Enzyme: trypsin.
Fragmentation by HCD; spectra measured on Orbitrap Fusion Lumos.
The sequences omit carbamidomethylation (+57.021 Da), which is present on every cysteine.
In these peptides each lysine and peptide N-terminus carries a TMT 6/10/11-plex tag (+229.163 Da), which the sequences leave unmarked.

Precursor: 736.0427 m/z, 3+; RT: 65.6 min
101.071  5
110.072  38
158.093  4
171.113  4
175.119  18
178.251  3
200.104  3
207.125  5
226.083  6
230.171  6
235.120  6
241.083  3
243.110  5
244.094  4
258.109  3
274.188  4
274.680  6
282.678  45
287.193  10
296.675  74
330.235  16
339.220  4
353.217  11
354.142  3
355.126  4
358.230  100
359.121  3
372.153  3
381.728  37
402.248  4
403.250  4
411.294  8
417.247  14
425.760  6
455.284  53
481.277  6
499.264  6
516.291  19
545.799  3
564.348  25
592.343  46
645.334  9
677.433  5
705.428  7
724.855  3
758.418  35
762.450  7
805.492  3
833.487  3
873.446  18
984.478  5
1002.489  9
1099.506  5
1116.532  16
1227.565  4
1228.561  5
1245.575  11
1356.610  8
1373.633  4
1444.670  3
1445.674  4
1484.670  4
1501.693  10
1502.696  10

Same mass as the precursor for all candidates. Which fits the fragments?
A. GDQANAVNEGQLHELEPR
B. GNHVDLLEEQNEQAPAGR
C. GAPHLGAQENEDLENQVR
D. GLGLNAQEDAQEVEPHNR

Option C. The matched b and y ions number 2 for A, 4 for B, 27 for C and 2 for D.

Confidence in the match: 99%
Annotation:
101.071	Imm-Q
110.072	Imm-H
158.093	y1-NH3
171.113	int(LG)
175.119	y1
200.104	int(AQ)
207.125	int(PH-CO)
226.083	int(EN-H2O)
230.171	tag ion
235.120	int(PH)
243.110	int(NQ)
244.094	int(EN)
258.109	int(QE)
274.188	y2
287.193	b1
296.675	b4++
330.235	a2
353.217	b5++
354.142	int(QEN-H2O)
358.230	b2
359.121	int(NED)
372.153	int(QEN)
381.728	b6++
402.248	y3
417.247	b7++
455.284	b3
481.277	b8++
499.264	y4-NH3
516.291	y4
545.799	b9++
564.348	a4
592.343	b4
645.334	y5
677.433	a5
705.428	b5
724.855	b12++
758.418	y6
762.450	b6
805.492	a7
833.487	b7
873.446	y7
984.478	y8-H2O
1002.489	y8
1099.506	y9-NH3
1116.532	y9
1227.565	y10-H2O
1228.561	y10-H2O isotope
1245.575	y10
1356.610	y11-NH3
1373.633	y11
1444.670	y12
1445.674	y12 isotope
1484.670	y13-NH3
1501.693	y13
1502.696	y13 isotope